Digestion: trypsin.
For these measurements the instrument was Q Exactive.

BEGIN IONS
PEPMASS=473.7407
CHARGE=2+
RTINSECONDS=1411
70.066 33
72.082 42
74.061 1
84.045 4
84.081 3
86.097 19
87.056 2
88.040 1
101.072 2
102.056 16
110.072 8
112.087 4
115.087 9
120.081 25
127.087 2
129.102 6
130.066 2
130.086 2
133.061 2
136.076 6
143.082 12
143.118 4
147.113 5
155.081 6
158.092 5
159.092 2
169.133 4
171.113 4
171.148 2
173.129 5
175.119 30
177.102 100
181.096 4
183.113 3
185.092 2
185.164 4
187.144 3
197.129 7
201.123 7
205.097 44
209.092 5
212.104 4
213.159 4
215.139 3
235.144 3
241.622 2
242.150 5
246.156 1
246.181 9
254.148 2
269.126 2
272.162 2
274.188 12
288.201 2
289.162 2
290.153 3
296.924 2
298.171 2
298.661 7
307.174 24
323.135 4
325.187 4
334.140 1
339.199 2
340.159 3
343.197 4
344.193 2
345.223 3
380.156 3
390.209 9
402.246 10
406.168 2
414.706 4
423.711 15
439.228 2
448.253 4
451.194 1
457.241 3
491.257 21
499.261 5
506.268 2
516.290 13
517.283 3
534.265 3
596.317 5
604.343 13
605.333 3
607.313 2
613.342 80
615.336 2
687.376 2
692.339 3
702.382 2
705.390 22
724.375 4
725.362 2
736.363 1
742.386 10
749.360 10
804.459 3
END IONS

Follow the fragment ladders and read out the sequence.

The neutral mass of the precursor (m/z 473.7407, 2+) is 945.467 Da.

Here is the y series, read from the C-terminus and starting from water plus a proton (19.018):
y1 175.119: +156.101 = R
y2 274.188: +99.069 = V
y3 345.223: +71.035 = A
y4 402.246: +57.023 = G
y5 516.290: +114.044 = N
y6 613.342: +97.052 = P
y7 742.386: +129.044 = E
Gap from the last y ion to MH+: 204.09 = possibly F + G

With a proton (1.007) as the starting point, the b ladder from the N-terminus reads:
b2 205.097: +204.090 = possibly F + G
b3 334.140: +129.043 = E

Sequence with mass gaps: [204.090 Da]EPNGAVR.

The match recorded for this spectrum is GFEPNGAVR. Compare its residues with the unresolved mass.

- GF: calculated 204.090, observed 204.090
The peptide's calculated mass is 945.467 Da.

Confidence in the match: secure
Ions assigned: 177.102 a2+ | 613.342 y6+ | 205.097 b2+ | 72.082 imm(V) | 70.066 imm(P) | 175.119 y1+ | 120.081 imm(F) | 307.174 y6++ | 102.056 imm(E) | 516.290 y5+ | 274.188 y2+ | 742.386 y7+ | 402.246 y4+ | 298.661 y6-NH3++ | 499.261 y5-NH3+ | 158.092 y1-NH3+ | 596.317 y6-NH3+ | 143.118 int. AV-CO | 212.104 int. PN | 724.375 y7-H2O+ | 112.087 imm(R-NH3) | 84.045 imm(E-H2O) | 171.113 int. AV | 340.159 int. PNGA | 345.223 y3+ | 87.056 imm(N) | 725.362 y7-NH3+ | 439.228 int. PNGAV | 269.126 int. PNG | 334.140 b3+
Further peaks fit a co-eluting peptide: AAVTLTGTGR/2 at m/z 473.77, with 143.082 b2+ | 242.150 b3+ | 343.197 b4+ | 390.209 y4+ | 491.257 y5+ | 604.343 y6+ | 705.390 y7+ | 804.459 y8+